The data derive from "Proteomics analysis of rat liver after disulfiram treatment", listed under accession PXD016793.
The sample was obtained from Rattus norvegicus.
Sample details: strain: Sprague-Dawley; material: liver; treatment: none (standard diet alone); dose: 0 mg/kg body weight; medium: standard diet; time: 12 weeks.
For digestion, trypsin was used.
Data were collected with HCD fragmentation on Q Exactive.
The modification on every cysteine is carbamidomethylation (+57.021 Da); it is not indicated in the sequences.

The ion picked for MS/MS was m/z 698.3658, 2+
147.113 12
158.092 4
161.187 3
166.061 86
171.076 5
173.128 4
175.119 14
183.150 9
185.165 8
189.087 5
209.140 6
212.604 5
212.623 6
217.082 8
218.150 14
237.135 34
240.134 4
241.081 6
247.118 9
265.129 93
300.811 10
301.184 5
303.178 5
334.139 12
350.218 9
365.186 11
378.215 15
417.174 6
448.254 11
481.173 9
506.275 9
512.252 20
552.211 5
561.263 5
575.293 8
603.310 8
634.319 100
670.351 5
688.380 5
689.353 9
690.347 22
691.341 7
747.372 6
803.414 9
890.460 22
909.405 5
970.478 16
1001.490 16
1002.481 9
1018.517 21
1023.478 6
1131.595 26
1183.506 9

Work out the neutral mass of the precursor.
Mass (neutral) 1394.717 Da, computed as (m/z − 1.00728) × 2.

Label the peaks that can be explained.
y1 +K (147.113), y5 (603.310), y6 +S (690.347), y8 +SI (890.460), y9 +Q (1018.517), y10 +I (1131.595), b1 +[Formyl]-H (166.061), b2 +V (265.129), b3 +I (378.215), b4 +Q (506.275), y9-NH3 (1001.490), b2-H2O (247.118), b5-H2O (575.293), b6-H2O (688.380), a2 (237.135), a3 (350.218), precursor-H2O²⁺ (689.353)

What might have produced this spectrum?
[Formyl]-HVIQSISAQQEK
How sure: probable, 90%
Not ruled out: none

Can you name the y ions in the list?
y1, y5, y6, y8, y9 and y10.